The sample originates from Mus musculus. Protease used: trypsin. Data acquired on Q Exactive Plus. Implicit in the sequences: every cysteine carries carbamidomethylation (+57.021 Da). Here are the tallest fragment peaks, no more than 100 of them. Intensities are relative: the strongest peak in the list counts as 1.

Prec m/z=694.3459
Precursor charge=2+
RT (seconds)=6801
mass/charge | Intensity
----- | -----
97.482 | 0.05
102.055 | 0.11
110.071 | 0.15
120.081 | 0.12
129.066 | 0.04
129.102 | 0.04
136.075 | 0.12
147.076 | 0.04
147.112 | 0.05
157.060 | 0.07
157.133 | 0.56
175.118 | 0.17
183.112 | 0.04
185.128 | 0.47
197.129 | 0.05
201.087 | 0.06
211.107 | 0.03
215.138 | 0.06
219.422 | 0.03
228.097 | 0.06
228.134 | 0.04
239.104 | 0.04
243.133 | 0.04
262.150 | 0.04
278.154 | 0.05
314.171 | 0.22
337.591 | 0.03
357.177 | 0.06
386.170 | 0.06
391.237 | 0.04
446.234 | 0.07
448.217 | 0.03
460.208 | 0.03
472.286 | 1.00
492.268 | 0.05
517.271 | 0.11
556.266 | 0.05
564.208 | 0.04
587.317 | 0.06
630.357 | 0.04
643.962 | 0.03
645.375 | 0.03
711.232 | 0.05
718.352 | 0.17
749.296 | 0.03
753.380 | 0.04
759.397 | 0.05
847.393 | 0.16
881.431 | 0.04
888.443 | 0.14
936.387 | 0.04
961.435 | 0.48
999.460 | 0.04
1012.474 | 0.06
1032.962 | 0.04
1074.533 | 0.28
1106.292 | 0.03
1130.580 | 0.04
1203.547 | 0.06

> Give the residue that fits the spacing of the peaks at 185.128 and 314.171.
Subtraction gives 129.043, which matches the residue mass of glutamate (E) (129.043).

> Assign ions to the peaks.
y1: 175.118
y2: 262.150
y4: 472.286
y5: 587.317
y6: 718.352
y7: 847.393
y8: 961.435
b2: 185.128
b3: 314.171
a2: 157.133
LE-CO internal: 215.138
LN internal: 228.134
LE internal: 243.133
ELN internal: 357.177
Imm-E: 102.055

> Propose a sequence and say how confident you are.
ALELNEMDPLSR 99%

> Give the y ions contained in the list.
y1, y2, y4, y5, y6, y7 and y8.

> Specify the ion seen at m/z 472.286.
m/z 472.286 = y4; the last 4 residues (PLSR), charge 1+.